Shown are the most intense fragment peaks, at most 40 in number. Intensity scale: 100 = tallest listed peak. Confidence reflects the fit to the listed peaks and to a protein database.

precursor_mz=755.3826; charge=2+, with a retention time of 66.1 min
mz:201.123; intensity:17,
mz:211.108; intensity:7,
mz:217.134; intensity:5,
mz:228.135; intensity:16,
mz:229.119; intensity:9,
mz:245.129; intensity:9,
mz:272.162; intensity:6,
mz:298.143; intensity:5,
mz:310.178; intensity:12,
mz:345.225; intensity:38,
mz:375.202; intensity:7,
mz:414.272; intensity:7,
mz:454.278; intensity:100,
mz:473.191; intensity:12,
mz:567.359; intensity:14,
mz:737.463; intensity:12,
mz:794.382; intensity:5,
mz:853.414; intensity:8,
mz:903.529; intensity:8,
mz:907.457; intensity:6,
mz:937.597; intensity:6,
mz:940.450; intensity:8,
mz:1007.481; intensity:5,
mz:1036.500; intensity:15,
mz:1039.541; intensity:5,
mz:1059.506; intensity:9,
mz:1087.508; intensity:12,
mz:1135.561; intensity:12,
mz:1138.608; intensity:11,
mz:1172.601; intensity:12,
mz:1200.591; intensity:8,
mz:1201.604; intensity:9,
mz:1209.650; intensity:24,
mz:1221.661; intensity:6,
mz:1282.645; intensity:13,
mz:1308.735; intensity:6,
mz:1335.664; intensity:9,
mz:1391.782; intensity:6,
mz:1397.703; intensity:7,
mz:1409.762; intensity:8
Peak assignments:
310.178	y2
794.382	y6
907.457	y7
1036.500	y8
1135.561	y9
1282.645	y10
228.135	b2
375.202	b3
853.414	b7
940.450	b8
1087.508	b9
1200.591	b10
211.108	b2-NH3
1172.601	a10
1201.604	b10 isotope
Peptide: LNFVEIDSFLYK, carrying a sodium ion in place of a proton (+21.982 Da) at an undetermined site
Chance of being right: 90%
Observed mass: 1508.751 Da

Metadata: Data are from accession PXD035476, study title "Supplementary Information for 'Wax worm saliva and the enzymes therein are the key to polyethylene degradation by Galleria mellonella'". Organism(s): Galleria mellonella. Sample details: material: saliva; time: larva; medium: beeswax. Proteins were subjected to digestion with trypsin. Spectra were acquired on Q Exactive HF.